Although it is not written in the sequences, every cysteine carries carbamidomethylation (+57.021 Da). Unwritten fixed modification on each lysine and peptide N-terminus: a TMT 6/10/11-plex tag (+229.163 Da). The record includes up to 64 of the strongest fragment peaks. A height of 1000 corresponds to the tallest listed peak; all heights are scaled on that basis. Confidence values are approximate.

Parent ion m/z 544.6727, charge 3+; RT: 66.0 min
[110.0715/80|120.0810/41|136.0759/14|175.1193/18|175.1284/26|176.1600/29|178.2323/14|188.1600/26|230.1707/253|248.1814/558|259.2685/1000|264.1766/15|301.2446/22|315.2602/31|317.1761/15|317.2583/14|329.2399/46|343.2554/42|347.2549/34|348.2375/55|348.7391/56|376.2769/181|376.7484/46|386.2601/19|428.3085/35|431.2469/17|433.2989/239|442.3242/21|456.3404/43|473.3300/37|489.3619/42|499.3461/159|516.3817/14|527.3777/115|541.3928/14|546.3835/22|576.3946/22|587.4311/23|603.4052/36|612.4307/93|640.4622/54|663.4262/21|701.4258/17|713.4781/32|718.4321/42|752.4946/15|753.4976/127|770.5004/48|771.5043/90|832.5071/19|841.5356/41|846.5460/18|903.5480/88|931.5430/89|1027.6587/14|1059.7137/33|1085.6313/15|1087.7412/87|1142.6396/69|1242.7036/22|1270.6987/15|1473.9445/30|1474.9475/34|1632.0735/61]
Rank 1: IIAINAGSSSLK - very likely, 90%
Molecular formula: C67[13C]8H132N16[15N]2O21; Monoisotopic mass: 1631.0024 Da; Source protein: Acetate kinase (ackA, P37877); Measured neutral mass: 1630.996 Da
Marked peaks: {"y1+": 376.2769, "y2+": 489.3619, "y3+": 576.3946, "y4+": 663.4262, "b1+": 343.2554, "b2+": 456.3404, "b3+": 527.3777, "b4+": 640.4622, "y7-NH3++": 431.2469, "a1+": 315.2602, "whole tag": 230.1707}

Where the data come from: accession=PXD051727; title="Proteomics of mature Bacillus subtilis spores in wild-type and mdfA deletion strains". Source organism: Bacillus subtilis PY79. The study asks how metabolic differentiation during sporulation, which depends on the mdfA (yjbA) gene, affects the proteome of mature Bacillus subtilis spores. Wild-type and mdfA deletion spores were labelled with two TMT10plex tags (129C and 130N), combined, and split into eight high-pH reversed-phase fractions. Recorded for this sample: strain: PY79; material: mature spores; extract: high pH reversed-phase peptide fraction; fraction: 8. The proteins had been digested by trypsin. The instrument used was Orbitrap Fusion.